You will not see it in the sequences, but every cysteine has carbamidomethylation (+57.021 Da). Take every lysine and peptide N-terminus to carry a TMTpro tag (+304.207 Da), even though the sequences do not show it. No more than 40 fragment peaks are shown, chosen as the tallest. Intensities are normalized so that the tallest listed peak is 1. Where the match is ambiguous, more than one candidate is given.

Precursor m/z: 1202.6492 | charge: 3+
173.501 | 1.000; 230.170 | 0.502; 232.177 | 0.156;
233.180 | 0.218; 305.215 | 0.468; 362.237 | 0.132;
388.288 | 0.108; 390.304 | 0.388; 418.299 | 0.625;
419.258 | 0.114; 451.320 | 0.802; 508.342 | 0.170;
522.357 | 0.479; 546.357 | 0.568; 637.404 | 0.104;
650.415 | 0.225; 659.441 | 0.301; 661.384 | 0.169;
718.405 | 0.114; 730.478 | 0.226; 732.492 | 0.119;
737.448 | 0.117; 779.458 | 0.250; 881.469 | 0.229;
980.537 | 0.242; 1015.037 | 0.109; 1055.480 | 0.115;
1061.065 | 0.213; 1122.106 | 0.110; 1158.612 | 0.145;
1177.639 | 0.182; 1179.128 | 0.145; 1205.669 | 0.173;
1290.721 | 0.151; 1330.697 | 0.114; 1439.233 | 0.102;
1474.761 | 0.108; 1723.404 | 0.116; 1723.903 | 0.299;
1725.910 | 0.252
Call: IQIASESSGIPERPCVLTGTPESIEQAK [firm]
Mods: only the fixed ones
Elemental formula: C143[13C]14H263N37[15N]4O52S
Share of listed intensity explained: 52%
Bond coverage: 14 of 27
Neutral mass: 3604.926 Da
Stretches of unproven order: S5-E6, S7-G9, P11-V16, L17-T18, G19-T20, P21-I24
Fragment matches:
y_1	451.320
b_1	418.299
b_2	546.357
y_2	522.357
intact tag	305.215
a_1	390.304
b_3	659.441
y_4	779.458
b_4	730.478
y_3	650.415
b_9	1177.639
y_8	1205.669
b_10	1290.721
y_18²⁺	1158.612
y_22²⁺	1330.697
b_18²⁺	1122.106
b_16²⁺	1015.037

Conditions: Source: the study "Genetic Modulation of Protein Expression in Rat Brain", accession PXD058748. The sample was prepared from Rattus norvegicus. The sample: material: whole brain. The digestion used trypsin. MS2 spectra: HCD, acquired on Orbitrap Fusion.